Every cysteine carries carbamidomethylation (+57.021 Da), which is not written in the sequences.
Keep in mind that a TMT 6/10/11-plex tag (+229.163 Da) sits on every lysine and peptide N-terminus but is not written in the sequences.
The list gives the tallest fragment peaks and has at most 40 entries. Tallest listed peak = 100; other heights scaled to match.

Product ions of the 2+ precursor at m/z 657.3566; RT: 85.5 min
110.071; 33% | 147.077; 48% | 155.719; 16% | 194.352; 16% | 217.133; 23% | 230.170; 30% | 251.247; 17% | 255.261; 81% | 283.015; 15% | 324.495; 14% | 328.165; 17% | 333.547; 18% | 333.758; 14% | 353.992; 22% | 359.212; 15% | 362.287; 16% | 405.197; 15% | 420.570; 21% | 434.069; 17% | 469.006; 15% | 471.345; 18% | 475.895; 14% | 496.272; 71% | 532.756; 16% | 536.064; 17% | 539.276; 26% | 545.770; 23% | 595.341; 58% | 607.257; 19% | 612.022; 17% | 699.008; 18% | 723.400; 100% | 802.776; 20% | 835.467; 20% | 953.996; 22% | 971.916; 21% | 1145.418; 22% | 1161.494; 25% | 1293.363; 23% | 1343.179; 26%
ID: EHVQPFTVQ (0.98)
Modifications: only the fixed ones
Monoisotopic mass: 1312.6978 Da
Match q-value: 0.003
From protein: Uncharacterized protein (MGAL_10B067178, A0A8B6BNE8)
Residues: 216-224
Taxon: Mytilus galloprovincialis
Precursor neutral mass: 1312.699 Da
Residues the ladder does not order: P5-V8
Peak annotations: 723.400 = b4, 496.272 = b2, 595.341 = b3, 147.077 = y1, 110.071 = imm(H), 230.170 = tag ion, 359.212 = b1

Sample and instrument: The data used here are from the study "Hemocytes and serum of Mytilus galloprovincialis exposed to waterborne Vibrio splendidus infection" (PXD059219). Sample species: Mytilus galloprovincialis. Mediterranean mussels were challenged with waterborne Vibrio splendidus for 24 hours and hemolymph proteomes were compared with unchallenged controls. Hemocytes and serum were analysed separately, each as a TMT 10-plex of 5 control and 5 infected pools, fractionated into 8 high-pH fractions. The peptides result from digestion with trypsin. Measurements were performed with LTQ Orbitrap Elite as the instrument.